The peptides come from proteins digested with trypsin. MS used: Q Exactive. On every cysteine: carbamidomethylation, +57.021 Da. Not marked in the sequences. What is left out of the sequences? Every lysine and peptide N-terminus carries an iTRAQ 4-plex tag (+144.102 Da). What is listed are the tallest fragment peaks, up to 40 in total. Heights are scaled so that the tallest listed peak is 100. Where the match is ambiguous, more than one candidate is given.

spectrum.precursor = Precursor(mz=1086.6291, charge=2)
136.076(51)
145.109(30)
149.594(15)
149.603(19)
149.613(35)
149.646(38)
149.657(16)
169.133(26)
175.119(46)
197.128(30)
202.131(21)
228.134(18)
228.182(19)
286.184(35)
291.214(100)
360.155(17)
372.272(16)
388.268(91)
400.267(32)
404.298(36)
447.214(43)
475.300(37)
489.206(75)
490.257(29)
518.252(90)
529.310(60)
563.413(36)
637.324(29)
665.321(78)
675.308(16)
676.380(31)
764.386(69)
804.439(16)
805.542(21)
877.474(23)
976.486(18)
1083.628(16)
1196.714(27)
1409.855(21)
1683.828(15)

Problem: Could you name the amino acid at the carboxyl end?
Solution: Lysine, K.

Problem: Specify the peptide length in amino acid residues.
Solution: 16 residues in total.

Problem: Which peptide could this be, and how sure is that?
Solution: GMGGAFVLVLYDEIKK
Match confidence: 99%

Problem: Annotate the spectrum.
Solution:
- y_1, 291.214
- y_2, 563.413
- y_4, 805.542
- y_6, 1083.628
- y_7, 1196.714
- b_1, 202.131
- b_4, 447.214
- b_5, 518.252
- b_6, 665.321
- b_7, 764.386
- b_8, 877.474
- a_5, 490.257
- a_6, 637.324
- immonium Y, 136.076
- whole tag, 145.109

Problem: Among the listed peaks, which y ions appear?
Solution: y1, y2, y4, y6 and y7.

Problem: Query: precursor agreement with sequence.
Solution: +2.2 ppm, based on a calculated m/z of 1086.6268.

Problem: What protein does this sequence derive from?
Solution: ADP/ATP translocase 1 (Slc25a4, P48962), residues 281 to 296; the same sequence is also encoded elsewhere (other genes: 1).

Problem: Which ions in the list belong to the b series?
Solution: b1, b4, b5, b6, b7 and b8.